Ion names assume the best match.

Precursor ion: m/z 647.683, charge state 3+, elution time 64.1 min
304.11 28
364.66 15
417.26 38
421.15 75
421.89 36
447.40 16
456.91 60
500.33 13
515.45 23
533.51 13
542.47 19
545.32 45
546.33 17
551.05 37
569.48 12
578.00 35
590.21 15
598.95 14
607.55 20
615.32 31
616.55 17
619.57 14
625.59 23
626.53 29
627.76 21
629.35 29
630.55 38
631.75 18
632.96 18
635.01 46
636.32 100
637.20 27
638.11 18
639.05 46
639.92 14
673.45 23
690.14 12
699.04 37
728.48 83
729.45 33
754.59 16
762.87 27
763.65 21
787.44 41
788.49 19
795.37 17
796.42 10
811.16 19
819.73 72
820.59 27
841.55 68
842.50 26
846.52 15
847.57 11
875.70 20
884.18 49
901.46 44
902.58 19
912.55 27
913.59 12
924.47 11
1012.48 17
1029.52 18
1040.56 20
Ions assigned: 304.11 (y2 +ER); 417.26 (y3 +L); 545.32 (y4 +Q); 673.45 (y5 +Q); 787.44 (y6 +N); 901.46 (y7 +N); 1029.52 (y8 +Q); 515.45 (y8++); 551.05 (y9++ +A); 607.55 (y10++ +L); 615.32 (b4); 728.48 (b5 +L); 841.55 (b6 +L); 912.55 (b7 +A); 456.91 (b7++); 1040.56 (b8 +Q); 578.00 (b9++ +N); 635.01 (b10++ +N); 699.04 (b11++ +Q); 762.87 (b12++ +Q); 819.73 (b13++ +L); 884.18 (b14++ +E); 546.33 (y4 isotope); 729.45 (b5 isotope); 788.49 (y6 isotope); 842.50 (b6 isotope); 902.58 (y7 isotope); 913.59 (b7 isotope)
What it could be:
  [TMT6plex]-AENALLAQNNQQLER (prob. 0.99)
Formula: C78[13C]4H138N25[15N]O28
Monoisotopic mass: 1940.0278 Da
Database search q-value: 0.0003
Neutral mass: 1940.027 Da

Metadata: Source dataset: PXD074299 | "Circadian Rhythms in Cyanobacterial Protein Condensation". Species of origin: Synechococcus elongatus PCC 7942 = FACHB-805. The study asks how the circadian clock controls glycogen metabolism in the cyanobacterium Synechococcus elongatus PCC 7942, focusing on rhythmic condensation of glycogen synthase GlgA. Cells collected at dawn and dusk were separated into insoluble pellet and soluble supernatant fractions, and their proteomes were compared by TMT-labelled quantitative proteomics. The protease used was trypsin. Acquisition: CID on Orbitrap Fusion Lumos. Fragments were measured at unit resolution, so match them within 0.5 m/z.